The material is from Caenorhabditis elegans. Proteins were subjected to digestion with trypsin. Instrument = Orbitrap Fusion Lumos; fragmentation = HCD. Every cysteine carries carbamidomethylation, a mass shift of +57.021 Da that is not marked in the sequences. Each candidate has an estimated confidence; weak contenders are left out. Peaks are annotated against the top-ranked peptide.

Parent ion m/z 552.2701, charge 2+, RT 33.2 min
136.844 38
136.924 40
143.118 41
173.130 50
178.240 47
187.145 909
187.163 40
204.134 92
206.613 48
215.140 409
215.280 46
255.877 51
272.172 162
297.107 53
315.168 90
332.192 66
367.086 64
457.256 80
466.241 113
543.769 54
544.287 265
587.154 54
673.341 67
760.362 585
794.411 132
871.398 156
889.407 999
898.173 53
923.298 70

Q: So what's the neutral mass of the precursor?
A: 1102.526 Da. Working: subtract the proton mass 1.00728 from the m/z, then multiply by 2.

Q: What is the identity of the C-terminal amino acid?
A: That is arginine (R).

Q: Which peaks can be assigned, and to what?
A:
889.41 → y8
187.15 → a2
760.36 → y7
215.14 → b2
544.29 → y5
272.17 → y2
871.40 → y8-18
457.26 → y4

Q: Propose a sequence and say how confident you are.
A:
1. TLESESANPR [99%]

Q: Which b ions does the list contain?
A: b2.